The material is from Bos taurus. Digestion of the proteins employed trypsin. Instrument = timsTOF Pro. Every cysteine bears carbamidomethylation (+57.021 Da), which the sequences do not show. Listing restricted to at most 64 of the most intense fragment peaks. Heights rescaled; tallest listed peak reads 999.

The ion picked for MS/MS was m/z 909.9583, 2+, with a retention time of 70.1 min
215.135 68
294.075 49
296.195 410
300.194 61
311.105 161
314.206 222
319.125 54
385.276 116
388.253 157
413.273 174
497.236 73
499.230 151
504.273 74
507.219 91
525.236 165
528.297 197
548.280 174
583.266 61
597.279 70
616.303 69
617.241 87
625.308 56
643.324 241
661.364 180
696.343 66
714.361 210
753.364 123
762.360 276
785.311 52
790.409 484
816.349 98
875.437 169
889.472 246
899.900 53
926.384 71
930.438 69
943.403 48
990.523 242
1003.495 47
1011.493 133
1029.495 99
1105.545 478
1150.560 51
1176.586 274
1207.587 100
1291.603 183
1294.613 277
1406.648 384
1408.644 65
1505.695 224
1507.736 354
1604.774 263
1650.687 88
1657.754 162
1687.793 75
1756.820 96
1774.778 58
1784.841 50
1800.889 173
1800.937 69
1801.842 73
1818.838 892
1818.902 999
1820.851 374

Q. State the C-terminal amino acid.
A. Lysine, K.

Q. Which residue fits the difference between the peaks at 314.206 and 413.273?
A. They sit 99.067 apart, and that matches valine (V) (residue mass 99.068).

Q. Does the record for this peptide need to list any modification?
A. No modifications to list.

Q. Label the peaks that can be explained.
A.
388.253 → y4
548.280 → y5 +C
661.364 → y6 +L
790.409 → y7 +E
889.472 → y8 +V
990.523 → y9 +T
1105.545 → y10 +D
1176.586 → y11 +A
1291.603 → y12 +D
1406.648 → y13 +D
1505.695 → y14 +V
753.364 → y14 2+
1604.774 → y15 +V
215.135 → b2 +IT
314.206 → b3 +V
413.273 → b4 +V
528.297 → b5 +D
643.324 → b6 +D
714.361 → b7 +A
930.438 → b9 +DT
1029.495 → b10 +V
1687.793 → y16-H2O
296.195 → b3-H2O
625.308 → b6-H2O
696.343 → b7-H2O
1011.493 → b10-H2O
385.276 → a4
1818.902 → p

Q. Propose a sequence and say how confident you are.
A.
1) ITVVDDADTVELCGALK, probability 99%
Probable second peptide in the scan: YM(+15.99)TISGFQIEETIDR, charge 2, m/z 909.93; its peaks: b2 311.105, y4 504.273, b4 525.236, y6 762.360, b7 816.349, y7 875.437, y8 1003.495, y9 1150.560, y10 1207.587, y11 1294.613